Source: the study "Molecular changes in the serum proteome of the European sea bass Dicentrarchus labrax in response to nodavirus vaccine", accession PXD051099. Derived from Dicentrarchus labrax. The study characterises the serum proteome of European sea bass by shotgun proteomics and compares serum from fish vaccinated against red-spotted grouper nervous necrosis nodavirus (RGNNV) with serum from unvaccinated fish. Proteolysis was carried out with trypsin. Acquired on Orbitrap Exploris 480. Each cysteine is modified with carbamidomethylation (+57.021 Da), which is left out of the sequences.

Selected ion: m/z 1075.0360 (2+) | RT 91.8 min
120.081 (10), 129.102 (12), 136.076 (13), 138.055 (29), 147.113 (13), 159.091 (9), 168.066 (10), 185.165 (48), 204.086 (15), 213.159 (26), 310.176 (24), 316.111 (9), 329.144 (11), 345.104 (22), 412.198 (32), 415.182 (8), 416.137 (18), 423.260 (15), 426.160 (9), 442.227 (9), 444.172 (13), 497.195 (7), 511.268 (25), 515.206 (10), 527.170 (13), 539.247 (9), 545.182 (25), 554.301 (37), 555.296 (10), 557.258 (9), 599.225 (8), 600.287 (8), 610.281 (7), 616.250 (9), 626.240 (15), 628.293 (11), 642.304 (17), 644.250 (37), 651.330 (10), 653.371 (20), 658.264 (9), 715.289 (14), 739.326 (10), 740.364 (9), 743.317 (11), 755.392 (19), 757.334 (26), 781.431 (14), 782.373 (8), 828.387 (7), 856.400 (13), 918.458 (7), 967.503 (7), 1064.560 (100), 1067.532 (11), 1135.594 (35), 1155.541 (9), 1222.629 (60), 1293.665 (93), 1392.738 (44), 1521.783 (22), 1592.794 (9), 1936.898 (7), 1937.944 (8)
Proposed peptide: IVGGDDAEVASAPWQVMLYK
How sure: secure
Could also be: none
Chemical formula: C97H149N23O30S; Cleavages seen: 16 of 19; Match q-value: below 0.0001; Protein: Prothrombin (f2, A0A8C4GZK5); Position in protein: 358-377
Annotation: 129.102 is y1-H2O, 136.076 is imm. Y, 147.113 is y1, 159.091 is imm. W, 185.165 is a2, 213.159 is b2, 310.176 is y2, 316.111 is int DAE, 329.144 is int VGGD, 345.104 is int GGDD, 412.198 is int PWQ, 415.182 is int DAEV, 423.260 is y3, 442.227 is b5, 511.268 is int PWQV, 539.247 is b6-H2O, 554.301 is y4, 557.258 is b6, 610.281 is b7-H2O, 628.293 is b7, 642.304 is int PWQVM, 653.371 is y5, 739.326 is b8-H2O, 755.392 is int PWQVML, 757.334 is b8, 781.431 is y6, 856.400 is b9, 967.503 is y7, 1064.560 is y8, 1135.594 is y9, 1222.629 is y10, 1293.665 is y11, 1392.738 is y12, 1521.783 is y13, 1592.794 is y14, 1936.898 is y18